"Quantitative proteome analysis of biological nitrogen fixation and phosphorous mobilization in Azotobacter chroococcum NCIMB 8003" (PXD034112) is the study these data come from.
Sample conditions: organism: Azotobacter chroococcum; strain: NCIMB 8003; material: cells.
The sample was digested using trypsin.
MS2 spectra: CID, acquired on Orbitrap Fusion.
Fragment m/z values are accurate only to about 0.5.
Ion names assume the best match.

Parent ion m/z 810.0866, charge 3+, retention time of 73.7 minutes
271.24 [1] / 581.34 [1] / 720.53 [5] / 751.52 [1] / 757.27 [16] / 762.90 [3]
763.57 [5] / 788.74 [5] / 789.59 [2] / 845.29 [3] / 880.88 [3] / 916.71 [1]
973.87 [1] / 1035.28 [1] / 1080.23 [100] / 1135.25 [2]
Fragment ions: 788.74 -> y15++, 845.29 -> y16++, 880.88 -> y17++, 762.90 -> y22+++
Peptide call: AAQPDDAALGTLQMKLDDLAKGDA
Reliability: tentative, 60%
Neutral mass: 2427.238 Da